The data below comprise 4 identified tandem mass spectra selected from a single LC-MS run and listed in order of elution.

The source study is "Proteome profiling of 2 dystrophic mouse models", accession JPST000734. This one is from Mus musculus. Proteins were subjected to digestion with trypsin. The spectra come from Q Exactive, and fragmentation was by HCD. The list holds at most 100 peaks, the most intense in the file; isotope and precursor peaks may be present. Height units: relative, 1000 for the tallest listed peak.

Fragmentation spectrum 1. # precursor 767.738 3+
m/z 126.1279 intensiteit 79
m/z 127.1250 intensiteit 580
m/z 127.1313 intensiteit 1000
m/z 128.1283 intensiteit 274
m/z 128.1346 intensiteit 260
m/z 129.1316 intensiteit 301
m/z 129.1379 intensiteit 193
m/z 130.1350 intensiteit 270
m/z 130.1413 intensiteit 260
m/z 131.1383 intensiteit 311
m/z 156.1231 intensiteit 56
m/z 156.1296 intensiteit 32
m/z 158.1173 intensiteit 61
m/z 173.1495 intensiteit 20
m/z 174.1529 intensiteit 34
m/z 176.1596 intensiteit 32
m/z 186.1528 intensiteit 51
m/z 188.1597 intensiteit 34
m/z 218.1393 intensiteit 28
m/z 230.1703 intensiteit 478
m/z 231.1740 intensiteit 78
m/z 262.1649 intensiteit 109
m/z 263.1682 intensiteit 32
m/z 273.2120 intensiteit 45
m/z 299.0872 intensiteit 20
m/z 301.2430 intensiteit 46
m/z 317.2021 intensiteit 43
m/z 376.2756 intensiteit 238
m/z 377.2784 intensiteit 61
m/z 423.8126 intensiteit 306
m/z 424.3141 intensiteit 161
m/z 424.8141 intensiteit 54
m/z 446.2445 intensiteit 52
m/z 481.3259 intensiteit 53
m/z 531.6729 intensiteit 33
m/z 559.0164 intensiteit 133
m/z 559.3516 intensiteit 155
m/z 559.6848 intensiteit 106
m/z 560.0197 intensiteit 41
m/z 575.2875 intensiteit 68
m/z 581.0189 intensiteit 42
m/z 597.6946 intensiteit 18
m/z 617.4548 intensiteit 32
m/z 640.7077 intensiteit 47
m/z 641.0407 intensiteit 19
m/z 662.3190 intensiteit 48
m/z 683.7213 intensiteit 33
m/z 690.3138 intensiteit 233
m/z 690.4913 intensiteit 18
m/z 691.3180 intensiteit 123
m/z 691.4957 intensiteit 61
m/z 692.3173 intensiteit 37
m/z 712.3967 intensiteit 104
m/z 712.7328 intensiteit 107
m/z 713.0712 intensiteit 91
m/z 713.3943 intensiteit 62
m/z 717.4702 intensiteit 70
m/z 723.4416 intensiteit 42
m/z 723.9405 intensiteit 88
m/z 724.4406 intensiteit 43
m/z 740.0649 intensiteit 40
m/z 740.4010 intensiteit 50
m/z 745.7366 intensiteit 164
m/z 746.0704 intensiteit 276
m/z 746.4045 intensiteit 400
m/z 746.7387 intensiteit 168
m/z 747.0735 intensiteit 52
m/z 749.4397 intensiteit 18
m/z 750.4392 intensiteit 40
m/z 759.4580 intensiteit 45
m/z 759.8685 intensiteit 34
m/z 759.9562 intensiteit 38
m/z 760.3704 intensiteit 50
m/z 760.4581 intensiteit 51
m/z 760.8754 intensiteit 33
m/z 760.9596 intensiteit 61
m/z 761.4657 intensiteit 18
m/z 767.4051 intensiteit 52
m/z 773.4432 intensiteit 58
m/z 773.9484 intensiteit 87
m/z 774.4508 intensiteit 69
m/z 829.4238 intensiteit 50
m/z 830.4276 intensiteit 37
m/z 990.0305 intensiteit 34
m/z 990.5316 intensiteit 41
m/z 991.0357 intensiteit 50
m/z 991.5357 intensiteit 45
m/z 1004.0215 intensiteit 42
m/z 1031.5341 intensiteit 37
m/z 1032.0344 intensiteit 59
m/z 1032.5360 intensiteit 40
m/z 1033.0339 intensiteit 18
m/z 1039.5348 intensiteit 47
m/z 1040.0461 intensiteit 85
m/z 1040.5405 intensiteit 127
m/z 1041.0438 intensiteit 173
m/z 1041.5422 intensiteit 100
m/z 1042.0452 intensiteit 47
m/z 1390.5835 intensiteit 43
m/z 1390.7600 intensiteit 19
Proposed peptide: [+229.1629]-SEEDM[+15.9949]K[+100.0160]GSEDLK[+229.1629]K[+229.1629] at M+2
Reliability: probable, 90%
Alternatives: none in contention
Calculated mass: 2298.1869 Da
Explained intensity: 63%
Precursor neutral mass: 2300.192 Da (M+2 peak)
Order not shown by the fragments: M5-E9, L11-K12
Peaks accounted for: 126.1279: reporter ion | 127.1250: reporter ion | 127.1313: reporter ion | 128.1283: reporter ion | 128.1346: reporter ion | 129.1316: reporter ion | 129.1379: reporter ion | 130.1350: reporter ion | 130.1413: reporter ion | 131.1383: reporter ion | 230.1703: intact tag | 231.1740: intact tag iso1 | 317.2021: b1 | 376.2756: y1 | 377.2784: y1 iso1 | 423.8126: y3++ | 424.3141: y3++ iso1 | 424.8141: y3++ iso2 | 446.2445: b2 | 481.3259: y4++ | 575.2875: b3 | 662.3190: a4 | 690.3138: b4 | 691.3180: b4 iso1 | 692.3173: b4 iso2 | 745.7366: p-CH4SO+++ | 746.0704: p-CH4SO+++ iso1 | 746.4045: p-CH4SO+++ iso2 | 746.7387: p-CH4SO+++ iso3

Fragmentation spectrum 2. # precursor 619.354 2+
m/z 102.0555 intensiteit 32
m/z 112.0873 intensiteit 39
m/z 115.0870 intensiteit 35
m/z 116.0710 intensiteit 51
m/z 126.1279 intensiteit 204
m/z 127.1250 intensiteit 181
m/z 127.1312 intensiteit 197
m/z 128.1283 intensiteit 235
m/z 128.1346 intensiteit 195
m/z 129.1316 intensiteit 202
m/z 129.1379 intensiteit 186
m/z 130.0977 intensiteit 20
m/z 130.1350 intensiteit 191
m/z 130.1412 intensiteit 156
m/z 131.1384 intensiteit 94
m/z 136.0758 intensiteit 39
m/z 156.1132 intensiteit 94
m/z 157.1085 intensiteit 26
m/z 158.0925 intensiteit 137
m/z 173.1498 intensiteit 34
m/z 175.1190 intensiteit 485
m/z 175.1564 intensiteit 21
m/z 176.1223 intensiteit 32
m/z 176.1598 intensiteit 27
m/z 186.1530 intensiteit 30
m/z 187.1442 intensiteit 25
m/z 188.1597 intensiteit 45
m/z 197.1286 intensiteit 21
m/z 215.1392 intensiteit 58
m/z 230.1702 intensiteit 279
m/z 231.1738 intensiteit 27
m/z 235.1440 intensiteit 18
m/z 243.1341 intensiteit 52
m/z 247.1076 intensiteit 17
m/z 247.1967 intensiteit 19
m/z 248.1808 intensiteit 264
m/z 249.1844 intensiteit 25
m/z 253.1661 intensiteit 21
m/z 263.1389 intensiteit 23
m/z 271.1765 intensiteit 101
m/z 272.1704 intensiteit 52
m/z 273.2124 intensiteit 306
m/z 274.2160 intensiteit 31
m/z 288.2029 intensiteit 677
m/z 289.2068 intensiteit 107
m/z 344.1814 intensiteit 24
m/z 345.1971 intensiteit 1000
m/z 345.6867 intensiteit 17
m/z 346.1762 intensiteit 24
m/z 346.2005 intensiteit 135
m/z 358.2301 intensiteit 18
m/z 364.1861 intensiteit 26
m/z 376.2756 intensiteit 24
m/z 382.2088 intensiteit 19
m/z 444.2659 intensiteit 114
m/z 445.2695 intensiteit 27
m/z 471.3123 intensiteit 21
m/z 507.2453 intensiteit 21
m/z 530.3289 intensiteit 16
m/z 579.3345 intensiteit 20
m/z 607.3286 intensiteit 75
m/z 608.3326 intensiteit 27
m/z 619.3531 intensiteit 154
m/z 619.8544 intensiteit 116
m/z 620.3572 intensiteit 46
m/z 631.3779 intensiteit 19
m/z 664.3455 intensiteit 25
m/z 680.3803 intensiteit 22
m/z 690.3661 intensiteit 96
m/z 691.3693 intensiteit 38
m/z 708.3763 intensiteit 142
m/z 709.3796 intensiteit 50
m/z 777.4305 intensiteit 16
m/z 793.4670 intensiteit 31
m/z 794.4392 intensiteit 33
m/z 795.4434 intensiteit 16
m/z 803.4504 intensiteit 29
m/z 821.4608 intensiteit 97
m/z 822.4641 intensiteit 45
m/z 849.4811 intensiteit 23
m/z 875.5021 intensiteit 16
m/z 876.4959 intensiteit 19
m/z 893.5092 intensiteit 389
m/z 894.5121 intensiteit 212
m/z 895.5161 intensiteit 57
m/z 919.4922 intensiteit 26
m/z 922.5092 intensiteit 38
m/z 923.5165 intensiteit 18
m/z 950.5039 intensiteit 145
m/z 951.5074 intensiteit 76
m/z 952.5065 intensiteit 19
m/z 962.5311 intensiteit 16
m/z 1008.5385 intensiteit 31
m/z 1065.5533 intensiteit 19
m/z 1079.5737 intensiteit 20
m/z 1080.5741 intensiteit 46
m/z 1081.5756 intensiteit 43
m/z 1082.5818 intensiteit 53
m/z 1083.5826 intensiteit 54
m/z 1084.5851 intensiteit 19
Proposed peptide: [+229.1629]-N[+0.9840]VYTLEIR
Reliability: secure, 99%
Alternatives: none in contention
Calculated mass: 1236.6917 Da
Explained intensity: 82%
Precursor neutral mass: 1236.693 Da
Order not shown by the fragments: none
Peaks accounted for: 102.0555: immonium E | 112.0873: immonium R-NH3 | 126.1279: reporter ion | 127.1250: reporter ion | 127.1312: reporter ion | 128.1283: reporter ion | 128.1346: reporter ion | 129.1316: reporter ion | 129.1379: reporter ion | 130.1350: reporter ion | 130.1412: reporter ion | 131.1384: reporter ion | 136.0758: immonium Y | 157.1085: y1-H2O | 158.0925: y1-NH3 | 175.1190: y1 | 176.1223: y1 iso1 | 187.1442: internal TL-CO | 197.1286: internal TL-H2O | 215.1392: internal TL | 230.1702: intact tag | 231.1738: intact tag iso1 | 235.1440: internal VY-CO | 243.1341: internal LE | 263.1389: internal VY | 271.1765: y2-NH3 | 288.2029: y2 | 289.2068: y2 iso1 | 344.1814: internal TLE | 345.1971: b1 | 346.1762: internal VYT-H2O | 346.2005: b1 iso1 | 364.1861: internal VYT | 444.2659: b2 | 445.2695: b2 iso1 | 507.2453: internal YTLE | 530.3289: y4 | 579.3345: a3 | 607.3286: b3 | 608.3326: b3 iso1 | 619.3531: p++ | 619.8544: p++ iso1 | 620.3572: p++ iso2 | 631.3779: y5 | 680.3803: a4 | 690.3661: b4-H2O | 691.3693: b4-H2O iso1 | 708.3763: b4 | 709.3796: b4 iso1 | 793.4670: a5 | 794.4392: y6 | 795.4434: y6 iso1 | 803.4504: b5-H2O | 821.4608: b5 | 822.4641: b5 iso1 | 875.5021: y7-H2O | 893.5092: y7 | 894.5121: y7 iso1 | 895.5161: y7 iso2 | 922.5092: a6 | 923.5165: a6 iso1 | 950.5039: b6 | 951.5074: b6 iso1 | 952.5065: b6 iso2

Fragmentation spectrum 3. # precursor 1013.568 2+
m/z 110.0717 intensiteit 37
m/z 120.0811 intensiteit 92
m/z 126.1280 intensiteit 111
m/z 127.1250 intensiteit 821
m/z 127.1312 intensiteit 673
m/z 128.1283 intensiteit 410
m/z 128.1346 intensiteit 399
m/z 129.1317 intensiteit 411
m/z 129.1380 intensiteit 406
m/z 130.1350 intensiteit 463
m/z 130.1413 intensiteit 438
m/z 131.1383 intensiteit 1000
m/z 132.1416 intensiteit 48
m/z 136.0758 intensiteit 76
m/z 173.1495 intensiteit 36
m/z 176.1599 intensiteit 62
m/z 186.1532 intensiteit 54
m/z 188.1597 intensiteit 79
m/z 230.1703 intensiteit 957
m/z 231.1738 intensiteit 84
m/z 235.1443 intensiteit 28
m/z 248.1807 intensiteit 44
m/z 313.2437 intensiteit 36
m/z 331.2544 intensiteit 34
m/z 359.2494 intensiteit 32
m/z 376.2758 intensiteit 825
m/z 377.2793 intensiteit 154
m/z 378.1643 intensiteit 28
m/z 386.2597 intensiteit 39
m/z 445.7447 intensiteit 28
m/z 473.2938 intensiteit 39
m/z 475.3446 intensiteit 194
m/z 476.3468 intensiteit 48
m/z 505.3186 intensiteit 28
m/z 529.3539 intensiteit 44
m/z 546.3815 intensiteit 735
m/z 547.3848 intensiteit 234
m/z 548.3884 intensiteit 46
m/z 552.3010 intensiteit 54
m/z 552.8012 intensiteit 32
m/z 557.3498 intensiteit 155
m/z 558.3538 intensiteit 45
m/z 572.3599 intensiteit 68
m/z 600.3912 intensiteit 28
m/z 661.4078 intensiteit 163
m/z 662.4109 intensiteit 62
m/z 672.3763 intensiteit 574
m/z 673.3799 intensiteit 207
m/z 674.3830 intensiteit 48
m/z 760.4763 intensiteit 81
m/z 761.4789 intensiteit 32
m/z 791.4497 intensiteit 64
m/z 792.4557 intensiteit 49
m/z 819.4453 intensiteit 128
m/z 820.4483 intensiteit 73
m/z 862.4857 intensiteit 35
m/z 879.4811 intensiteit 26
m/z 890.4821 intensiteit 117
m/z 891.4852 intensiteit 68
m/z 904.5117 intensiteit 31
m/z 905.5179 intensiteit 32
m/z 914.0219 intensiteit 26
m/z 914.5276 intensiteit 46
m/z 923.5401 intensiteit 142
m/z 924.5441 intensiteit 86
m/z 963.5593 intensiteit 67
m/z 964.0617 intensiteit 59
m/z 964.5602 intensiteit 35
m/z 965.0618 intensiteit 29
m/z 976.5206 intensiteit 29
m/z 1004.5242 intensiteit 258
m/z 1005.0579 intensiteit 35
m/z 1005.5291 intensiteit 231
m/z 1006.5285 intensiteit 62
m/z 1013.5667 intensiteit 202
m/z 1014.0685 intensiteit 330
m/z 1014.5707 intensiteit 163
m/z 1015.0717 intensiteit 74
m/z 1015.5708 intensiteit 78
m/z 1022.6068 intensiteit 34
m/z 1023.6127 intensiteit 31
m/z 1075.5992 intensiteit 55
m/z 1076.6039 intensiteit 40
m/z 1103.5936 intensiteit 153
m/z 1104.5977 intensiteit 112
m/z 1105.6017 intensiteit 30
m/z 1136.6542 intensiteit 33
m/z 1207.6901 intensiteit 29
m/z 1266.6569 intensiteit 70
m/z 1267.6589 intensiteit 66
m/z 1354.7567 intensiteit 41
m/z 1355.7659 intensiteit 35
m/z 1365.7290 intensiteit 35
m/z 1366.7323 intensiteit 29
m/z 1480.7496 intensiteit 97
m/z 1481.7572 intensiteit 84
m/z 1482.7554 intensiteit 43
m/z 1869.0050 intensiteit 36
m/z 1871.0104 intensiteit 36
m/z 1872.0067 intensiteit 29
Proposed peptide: [+229.1629]-VK[+100.0160]DFANVYVDAVK[+229.1629]
Reliability: probable, 90%
Alternatives: none in contention
Calculated mass: 2025.1188 Da
Explained intensity: 92%
Precursor neutral mass: 2025.121 Da
Order not shown by the fragments: V1-K2
Peaks accounted for: 120.0811: immonium F | 126.1280: reporter ion | 127.1250: reporter ion | 127.1312: reporter ion | 128.1283: reporter ion | 128.1346: reporter ion | 129.1317: reporter ion | 129.1380: reporter ion | 130.1350: reporter ion | 130.1413: reporter ion | 131.1383: reporter ion | 132.1416: reporter ion iso1 | 136.0758: immonium Y | 230.1703: intact tag | 231.1738: intact tag iso1 | 359.2494: y1-NH3 | 376.2758: y1 | 377.2793: y1 iso1 | 378.1643: internal YVD | 475.3446: y2 | 476.3468: y2 iso1 | 529.3539: a2 | 546.3815: y3 | 547.3848: y3 iso1 | 548.3884: y3 iso2 | 552.3010: b7++ | 552.8012: b7++ iso1 | 557.3498: b2 | 558.3538: b2 iso1 | 661.4078: y4 | 662.4109: y4 iso1 | 672.3763: b3 | 673.3799: b3 iso1 | 674.3830: b3 iso2 | 760.4763: y5 | 761.4789: y5 iso1 | 791.4497: a4 | 792.4557: a4 iso1 | 819.4453: b4 | 820.4483: b4 iso1 | 862.4857: a5 | 890.4821: b5 | 891.4852: b5 iso1 | 923.5401: y6 | 924.5441: y6 iso1 | 1004.5242: b6 | 1005.0579: p-NH3++ | 1005.5291: b6 iso1 | 1006.5285: b6 iso2 | 1013.5667: p++ | 1014.0685: p++ iso1 | 1014.5707: p++ iso2 | 1015.0717: p++ iso3 | 1022.6068: y7 | 1023.6127: y7 iso1 | 1075.5992: a7 | 1076.6039: a7 iso1 | 1103.5936: b7 | 1104.5977: b7 iso1 | 1105.6017: b7 iso2 | 1136.6542: y8 | 1207.6901: y9 | 1266.6569: b8 | 1267.6589: b8 iso1 | 1354.7567: y10 | 1355.7659: y10 iso1 | 1365.7290: b9 | 1366.7323: b9 iso1 | 1480.7496: b10 | 1481.7572: b10 iso1 | 1482.7554: b10 iso2

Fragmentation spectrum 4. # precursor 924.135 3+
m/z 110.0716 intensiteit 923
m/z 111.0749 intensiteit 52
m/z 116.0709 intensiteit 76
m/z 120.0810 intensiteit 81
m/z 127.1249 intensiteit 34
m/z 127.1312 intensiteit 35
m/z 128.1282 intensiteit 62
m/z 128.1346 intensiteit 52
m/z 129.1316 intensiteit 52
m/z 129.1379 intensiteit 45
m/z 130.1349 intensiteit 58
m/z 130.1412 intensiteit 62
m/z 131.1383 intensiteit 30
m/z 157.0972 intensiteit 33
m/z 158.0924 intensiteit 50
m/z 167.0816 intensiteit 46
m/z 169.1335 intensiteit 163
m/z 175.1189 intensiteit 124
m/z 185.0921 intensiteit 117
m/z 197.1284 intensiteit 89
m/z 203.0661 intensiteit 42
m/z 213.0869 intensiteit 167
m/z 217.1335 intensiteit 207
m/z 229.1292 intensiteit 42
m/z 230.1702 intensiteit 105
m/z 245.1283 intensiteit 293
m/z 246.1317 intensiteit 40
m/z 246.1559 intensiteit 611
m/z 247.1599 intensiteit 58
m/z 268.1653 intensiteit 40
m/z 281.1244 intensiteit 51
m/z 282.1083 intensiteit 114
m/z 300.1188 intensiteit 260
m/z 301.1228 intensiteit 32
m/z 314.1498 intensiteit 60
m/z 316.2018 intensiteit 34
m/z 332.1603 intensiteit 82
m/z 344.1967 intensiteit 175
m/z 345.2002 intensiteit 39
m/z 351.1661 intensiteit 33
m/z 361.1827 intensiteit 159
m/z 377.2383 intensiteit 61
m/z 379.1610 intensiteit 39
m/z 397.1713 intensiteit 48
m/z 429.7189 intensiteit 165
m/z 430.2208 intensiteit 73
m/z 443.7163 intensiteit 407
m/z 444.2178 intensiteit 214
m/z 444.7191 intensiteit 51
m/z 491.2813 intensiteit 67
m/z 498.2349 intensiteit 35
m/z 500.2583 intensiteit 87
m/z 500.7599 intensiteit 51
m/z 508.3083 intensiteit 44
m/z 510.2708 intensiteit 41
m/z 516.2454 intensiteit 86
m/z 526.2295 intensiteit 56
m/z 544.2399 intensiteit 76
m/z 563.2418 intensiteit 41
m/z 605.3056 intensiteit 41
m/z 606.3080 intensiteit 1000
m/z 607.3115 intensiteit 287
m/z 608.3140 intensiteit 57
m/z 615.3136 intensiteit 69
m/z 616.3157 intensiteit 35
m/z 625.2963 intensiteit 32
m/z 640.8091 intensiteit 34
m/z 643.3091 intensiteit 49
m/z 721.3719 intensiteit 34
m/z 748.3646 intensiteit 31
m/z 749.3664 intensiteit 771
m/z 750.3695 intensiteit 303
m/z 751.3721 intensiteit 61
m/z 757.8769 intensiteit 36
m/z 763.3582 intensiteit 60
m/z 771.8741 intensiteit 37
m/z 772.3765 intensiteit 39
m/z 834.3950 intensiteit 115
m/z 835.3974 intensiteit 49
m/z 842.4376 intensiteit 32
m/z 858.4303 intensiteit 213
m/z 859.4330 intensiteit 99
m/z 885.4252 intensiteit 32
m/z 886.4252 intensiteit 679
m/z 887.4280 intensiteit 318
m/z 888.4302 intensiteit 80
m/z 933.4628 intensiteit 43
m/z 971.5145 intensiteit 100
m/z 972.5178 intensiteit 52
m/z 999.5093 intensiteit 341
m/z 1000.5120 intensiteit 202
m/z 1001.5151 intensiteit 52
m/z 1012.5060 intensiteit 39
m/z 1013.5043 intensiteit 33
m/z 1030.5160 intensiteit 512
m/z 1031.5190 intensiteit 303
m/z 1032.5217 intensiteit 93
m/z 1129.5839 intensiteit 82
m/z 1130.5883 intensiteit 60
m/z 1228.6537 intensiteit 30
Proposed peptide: [+229.1629]-FNDE[+14.0157]HIPDSPFVVPVASLSDDAR
Reliability: probable, 90%
Alternatives: none in contention
Calculated mass: 2769.3813 Da
Explained intensity: 92%
Precursor neutral mass: 2769.383 Da
Order not shown by the fragments: P7-F11, S17-L18, S19-D20
Peaks accounted for: 110.0716: immonium H | 111.0749: immonium H iso1 | 120.0810: immonium F | 127.1249: reporter ion | 127.1312: reporter ion | 128.1282: reporter ion | 128.1346: reporter ion | 129.1316: reporter ion | 129.1379: reporter ion | 130.1349: reporter ion | 130.1412: reporter ion | 131.1383: reporter ion | 157.0972: internal SP-CO | 158.0924: y1-NH3 | 167.0816: internal SP-H2O | 169.1335: internal VP-CO | 175.1189: y1 | 185.0921: internal SP | 197.1284: internal VP | 203.0661: internal DS | 213.0869: internal PD | 217.1335: internal PF-CO | 229.1292: y2-NH3 | 230.1702: intact tag | 245.1283: internal PF | 246.1317: internal PF iso1 | 246.1559: y2 | 247.1599: y2 iso1 | 268.1653: internal PVA | 281.1244: internal E[+14.0157]H | 282.1083: internal PDS-H2O | 300.1188: internal PDS | 301.1228: internal PDS iso1 | 314.1498: internal SPF-H2O | 332.1603: internal SPF | 344.1967: internal PFV | 345.2002: internal PFV iso1 | 361.1827: y3 | 377.2383: b1 | 397.1713: internal PDSP | 443.7163: b5++ | 444.2178: b5++ iso1 | 444.7191: b5++ iso2 | 491.2813: b2 | 500.2583: b6++ | 500.7599: b6++ iso1 | 544.2399: internal PDSPF | 563.2418: y5 | 606.3080: b3 | 607.3115: b3 iso1 | 608.3140: b3 iso2 | 640.8091: b9-H2O++ | 643.3091: internal PDSPFV | 721.3719: a4 | 749.3664: b4 | 750.3695: b4 iso1 | 751.3721: b4 iso2 | 763.3582: y7 | 771.8741: b11++ | 772.3765: b11++ iso1 | 834.3950: y8 | 835.3974: y8 iso1 | 858.4303: a5 | 859.4330: a5 iso1 | 886.4252: b5 | 887.4280: b5 iso1 | 888.4302: b5 iso2 | 933.4628: y9 | 971.5145: a6 | 972.5178: a6 iso1 | 999.5093: b6 | 1000.5120: b6 iso1 | 1001.5151: b6 iso2 | 1012.5060: y10-H2O | 1013.5043: y10-H2O iso1 | 1030.5160: y10 | 1031.5190: y10 iso1 | 1032.5217: y10 iso2 | 1129.5839: y11 | 1130.5883: y11 iso1 | 1228.6537: y12